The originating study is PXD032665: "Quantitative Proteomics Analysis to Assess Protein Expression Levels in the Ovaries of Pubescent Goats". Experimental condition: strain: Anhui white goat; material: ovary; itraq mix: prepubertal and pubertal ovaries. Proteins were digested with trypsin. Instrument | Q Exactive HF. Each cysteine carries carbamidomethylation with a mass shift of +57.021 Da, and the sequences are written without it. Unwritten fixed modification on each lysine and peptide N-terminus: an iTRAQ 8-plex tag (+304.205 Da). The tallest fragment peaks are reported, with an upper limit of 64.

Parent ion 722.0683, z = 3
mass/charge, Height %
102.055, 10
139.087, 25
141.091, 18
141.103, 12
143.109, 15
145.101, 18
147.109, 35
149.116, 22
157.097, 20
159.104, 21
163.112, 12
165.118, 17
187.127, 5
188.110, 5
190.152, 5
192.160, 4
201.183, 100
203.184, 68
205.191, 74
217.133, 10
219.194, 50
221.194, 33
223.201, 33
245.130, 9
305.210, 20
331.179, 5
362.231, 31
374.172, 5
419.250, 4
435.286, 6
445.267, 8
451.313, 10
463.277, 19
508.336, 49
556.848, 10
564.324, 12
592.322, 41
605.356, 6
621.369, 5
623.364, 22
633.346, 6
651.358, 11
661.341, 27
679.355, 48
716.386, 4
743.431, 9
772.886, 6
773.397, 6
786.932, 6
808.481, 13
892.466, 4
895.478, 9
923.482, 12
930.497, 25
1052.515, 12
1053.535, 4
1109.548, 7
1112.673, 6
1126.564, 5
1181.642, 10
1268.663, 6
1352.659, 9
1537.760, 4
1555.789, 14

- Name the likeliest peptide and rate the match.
  GTESPFEGKDGK 0.99

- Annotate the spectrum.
  m/z 508.34: y2+
m/z 679.36: b4+
m/z 592.32: b3+
m/z 362.23: b1+
m/z 661.34: b4-H2O+
m/z 623.36: y3+
m/z 305.21: tag ion
m/z 463.28: b2+
m/z 923.48: b6+
m/z 1052.52: b7+
m/z 564.32: a3+
m/z 651.36: a4+
m/z 556.85: y5++
m/z 451.31: y1+
m/z 102.06: immonium E
m/z 743.43: y8++
m/z 895.48: a6+
m/z 445.27: b2-H2O+
m/z 1109.55: b8+
m/z 1112.67: y5+
m/z 786.93: y9++
m/z 605.36: y3-H2O+
m/z 435.29: a2+
m/z 374.17: PFE internal
m/z 621.37: y6++
m/z 716.39: parent-NH3+++

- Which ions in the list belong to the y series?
  y1, y2, y3, y5, y6, y8 and y9.

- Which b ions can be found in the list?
  b1, b2, b3, b4, b6, b7 and b8.

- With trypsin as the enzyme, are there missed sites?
  1, located after K9.

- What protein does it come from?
  Microtubule associated protein 1B (MAP1B, A0A452EI94), residues 1423 to 1434.